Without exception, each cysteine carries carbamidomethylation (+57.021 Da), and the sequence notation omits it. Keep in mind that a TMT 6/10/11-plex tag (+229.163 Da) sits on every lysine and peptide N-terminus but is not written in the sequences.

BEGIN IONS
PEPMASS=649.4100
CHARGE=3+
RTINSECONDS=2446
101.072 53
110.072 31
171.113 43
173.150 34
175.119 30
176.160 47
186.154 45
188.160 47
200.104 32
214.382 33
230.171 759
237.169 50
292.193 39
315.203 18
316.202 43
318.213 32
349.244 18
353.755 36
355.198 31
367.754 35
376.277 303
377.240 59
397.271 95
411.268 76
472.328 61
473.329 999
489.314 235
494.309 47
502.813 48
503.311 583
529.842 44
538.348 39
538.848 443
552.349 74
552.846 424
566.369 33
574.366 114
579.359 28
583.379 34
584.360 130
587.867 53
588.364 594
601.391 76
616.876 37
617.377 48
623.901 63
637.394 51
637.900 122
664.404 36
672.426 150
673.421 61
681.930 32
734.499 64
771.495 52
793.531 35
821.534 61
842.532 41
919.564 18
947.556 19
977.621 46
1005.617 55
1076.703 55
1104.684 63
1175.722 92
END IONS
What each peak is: 101.072: imm. Q | 171.113: int. VA | 200.104: int. AQ | 230.171: intact tag | 237.169: y2++ | 349.244: a1 | 355.198: int. PSVA | 367.754: b2++ | 376.277: y1 | 377.240: b1 | 411.268: b3++ | 473.329: y2 | 494.309: b5-H2O++ | 503.311: b5++ | 552.846: b6++ | 579.359: b7-H2O++ | 583.379: y3-H2O | 584.360: y3-NH3 | 588.364: b7++ | 601.391: y3 | 637.900: b8++ | 672.426: y4 | 673.421: b9++ | 734.499: b2 | 771.495: y5 | 793.531: a3 | 821.534: b3 | 842.532: y6 | 977.621: a5 | 1005.617: b5 | 1104.684: b6 | 1175.722: b7
Sequence: FKSPSVAVAQPK
Probability correct: 0.99
Not ruled out: nothing close
Modifications: only the fixed ones
Formula: C82[13C]12H155N18[15N]3O22
Theoretical neutral mass: 1945.1969 Da
Mass error: +5.8 ppm
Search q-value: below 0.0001
Organism: Mus musculus
Precursor neutral mass: 1945.208 Da
Stretches of unproven order: P4-S5

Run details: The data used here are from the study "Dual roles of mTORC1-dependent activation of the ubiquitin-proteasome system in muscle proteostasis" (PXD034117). The sample was sourced from Mus musculus. Recorded for this sample: material: skeletal muscle. The sample was digested using trypsin. These spectra were measured on Q Exactive HF.